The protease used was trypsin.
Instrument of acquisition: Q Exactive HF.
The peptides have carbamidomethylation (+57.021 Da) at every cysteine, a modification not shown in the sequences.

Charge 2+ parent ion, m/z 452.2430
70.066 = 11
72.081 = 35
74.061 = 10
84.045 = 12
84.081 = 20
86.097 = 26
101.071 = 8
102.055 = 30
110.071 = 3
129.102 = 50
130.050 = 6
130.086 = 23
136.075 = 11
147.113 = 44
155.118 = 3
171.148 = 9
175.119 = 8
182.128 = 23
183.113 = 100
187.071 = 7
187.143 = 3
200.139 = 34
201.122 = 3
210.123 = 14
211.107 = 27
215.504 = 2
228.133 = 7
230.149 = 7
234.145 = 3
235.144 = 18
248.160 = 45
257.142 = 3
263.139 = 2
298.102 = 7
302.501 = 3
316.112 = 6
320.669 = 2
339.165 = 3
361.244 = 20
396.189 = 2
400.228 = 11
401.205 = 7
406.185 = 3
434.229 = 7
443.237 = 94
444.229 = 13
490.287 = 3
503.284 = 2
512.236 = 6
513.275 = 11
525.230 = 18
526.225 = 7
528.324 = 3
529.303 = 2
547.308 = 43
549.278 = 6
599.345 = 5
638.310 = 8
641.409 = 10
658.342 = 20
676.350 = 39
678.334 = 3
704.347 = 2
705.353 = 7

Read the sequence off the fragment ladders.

Given a precursor m/z of 452.2430 and a charge of 2+, the neutral mass equals 902.471 Da.

y series, C-terminal residue first, counted from water plus a proton (19.018):
y1 147.113: +128.095 = K
y2 248.160: +101.047 = T
y3 361.244: +113.084 = L/I
y4 490.287: +129.043 = E
y5 547.308: +57.021 = G
y6 676.350: +129.042 = E
Beyond the last y ion, up to the whole peptide (MH+): 227.13 = a mass that would fit A + R, or L/I + N, or Q + V

Combined: [227.13]EGELTK. These steps give only the mass of each gap. Each L may be isoleucine.

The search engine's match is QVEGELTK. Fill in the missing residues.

QV weighs 227.127, for the gap of 227.13.
Whole peptide: calculated 902.471 Da, measured 902.471.

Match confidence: high
Marked peaks: 72.081 imm(V), 74.061 imm(T), 84.045 imm(E-H2O), 84.081 imm(K-NH3), 86.097 imm(L/I), 101.071 a(1), 102.055 imm(E), 129.102 y(1)-H2O, 130.086 y(1)-NH3, 147.113 y(1), 187.071 int EG, 200.139 a(2), 210.123 b(2)-H2O, 211.107 b(2)-NH3, 228.133 b(2), 230.149 y(2)-H2O, 248.160 y(2), 298.102 int EGE-H2O, 316.112 int EGE, 339.165 b(3)-H2O, 361.244 y(3), 396.189 b(4)-H2O, 401.205 int GELT, 443.237 prec-H2O²⁺, 490.287 y(4), 525.230 b(5)-H2O, 529.303 y(5)-H2O, 547.308 y(5), 638.310 b(6)-H2O, 658.342 y(6)-H2O, 676.350 y(6)